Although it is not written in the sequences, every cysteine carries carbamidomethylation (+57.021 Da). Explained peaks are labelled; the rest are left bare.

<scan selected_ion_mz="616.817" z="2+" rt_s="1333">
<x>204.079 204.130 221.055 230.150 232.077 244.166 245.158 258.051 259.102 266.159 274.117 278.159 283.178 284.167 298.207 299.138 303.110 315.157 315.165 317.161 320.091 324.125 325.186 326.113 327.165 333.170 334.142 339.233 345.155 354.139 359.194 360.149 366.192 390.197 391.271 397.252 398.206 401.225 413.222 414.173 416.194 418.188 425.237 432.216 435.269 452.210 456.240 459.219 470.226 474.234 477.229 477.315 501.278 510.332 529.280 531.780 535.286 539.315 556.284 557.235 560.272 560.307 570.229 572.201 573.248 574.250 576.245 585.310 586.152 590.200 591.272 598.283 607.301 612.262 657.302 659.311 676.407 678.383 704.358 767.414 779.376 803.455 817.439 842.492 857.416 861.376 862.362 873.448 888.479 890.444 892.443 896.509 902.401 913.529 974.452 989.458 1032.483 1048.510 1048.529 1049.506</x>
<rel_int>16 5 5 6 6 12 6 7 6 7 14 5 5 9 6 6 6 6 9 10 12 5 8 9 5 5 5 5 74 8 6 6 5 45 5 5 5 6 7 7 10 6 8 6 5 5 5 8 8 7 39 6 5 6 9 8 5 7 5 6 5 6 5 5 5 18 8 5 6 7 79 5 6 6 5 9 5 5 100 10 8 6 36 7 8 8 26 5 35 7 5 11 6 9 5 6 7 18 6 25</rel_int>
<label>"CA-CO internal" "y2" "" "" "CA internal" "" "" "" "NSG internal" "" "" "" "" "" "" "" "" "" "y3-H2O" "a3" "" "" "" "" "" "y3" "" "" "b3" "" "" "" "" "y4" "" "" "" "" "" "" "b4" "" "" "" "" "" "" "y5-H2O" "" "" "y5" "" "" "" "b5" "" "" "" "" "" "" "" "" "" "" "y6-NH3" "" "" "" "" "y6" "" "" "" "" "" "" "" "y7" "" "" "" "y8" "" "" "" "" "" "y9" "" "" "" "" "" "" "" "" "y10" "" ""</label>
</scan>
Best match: ALCALINSGEGK
Match probability: 99%
Runners-up: none close
Modified residues: only the fixed ones
Monoisotopic mass: 1231.6231 Da
Matched intensity: 48%
Protein match: Schlafen family member 1 (Slfn1, Q9Z0I7)
Location: 43-54
Organism: Mus musculus

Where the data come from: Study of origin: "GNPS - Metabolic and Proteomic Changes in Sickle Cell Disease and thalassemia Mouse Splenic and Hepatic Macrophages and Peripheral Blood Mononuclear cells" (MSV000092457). Sampled organism(s): Mus musculus. Conditions of this sample: material: spleen macrophages; health: beta-thalassemia; genotype: Hbbth3/+ (heterozygous beta1/beta2 globin deletion). Protein digestion was performed with trypsin. Instrument: timsTOF Pro 2.